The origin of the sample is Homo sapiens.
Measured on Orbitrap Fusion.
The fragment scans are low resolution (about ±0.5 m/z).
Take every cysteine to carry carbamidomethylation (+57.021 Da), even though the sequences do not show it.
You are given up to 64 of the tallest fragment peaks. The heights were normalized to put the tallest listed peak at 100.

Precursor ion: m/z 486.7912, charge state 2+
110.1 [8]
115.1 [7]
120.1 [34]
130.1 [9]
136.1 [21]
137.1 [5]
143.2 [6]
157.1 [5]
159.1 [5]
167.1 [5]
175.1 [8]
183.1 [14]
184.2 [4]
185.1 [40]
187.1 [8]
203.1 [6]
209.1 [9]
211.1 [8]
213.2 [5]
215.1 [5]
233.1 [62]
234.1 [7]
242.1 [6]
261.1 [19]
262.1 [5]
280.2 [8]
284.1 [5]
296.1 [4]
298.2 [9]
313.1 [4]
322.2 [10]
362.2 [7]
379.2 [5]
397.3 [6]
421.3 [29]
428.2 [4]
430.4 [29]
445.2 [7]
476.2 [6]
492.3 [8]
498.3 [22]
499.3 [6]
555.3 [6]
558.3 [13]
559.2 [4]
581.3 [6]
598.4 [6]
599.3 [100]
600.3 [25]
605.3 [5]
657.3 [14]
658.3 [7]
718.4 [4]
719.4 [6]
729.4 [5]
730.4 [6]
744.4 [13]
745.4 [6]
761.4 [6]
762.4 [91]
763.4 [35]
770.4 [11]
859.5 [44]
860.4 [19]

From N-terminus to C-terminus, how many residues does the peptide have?
It contains 8 residues.

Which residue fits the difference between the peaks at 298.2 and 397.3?
A gap of 99.1 fits valine (V), residue mass 99.1.

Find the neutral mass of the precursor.
(m/z − 1.00728) × 2 = 971.568 Da.

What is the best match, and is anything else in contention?
IPYTTVLR[Label:13C(6)15N(4)]
Est. probability: 99%

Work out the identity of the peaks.
136.1 [immonium Y], 167.1 [y1-18], 183.1 [a2], 185.1 [y1], 211.1 [b2], 280.2 [y2-18], 298.2 [y2], 379.2 [y3-18], 397.3 [y3], 421.3 [y7-18(2+)], 430.4 [y7(2+)], 498.3 [y4], 499.3 [y4 isotope], 558.3 [b5-18], 559.2 [b5-18 isotope], 581.3 [y5-18], 599.3 [y5], 600.3 [y5 isotope], 657.3 [b6-18], 658.3 [b6-18 isotope], 744.4 [y6-18], 762.4 [y6], 763.4 [y6 isotope], 770.4 [b7-18], 859.5 [y7], 860.4 [y7 isotope]

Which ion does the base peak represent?
m/z 599.3 is identified as y5, representing the last 5 residues (TTVLR), charge 1+.

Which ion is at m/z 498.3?
That peak, m/z 498.3, is y4: the last 4 residues (TVLR), charge 1+.

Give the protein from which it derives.
FACT complex subunit SSRP1 (SSRP1, Q08945), residues 234 to 241.

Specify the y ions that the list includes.
y1, y2, y3, y4, y5, y6 and y7.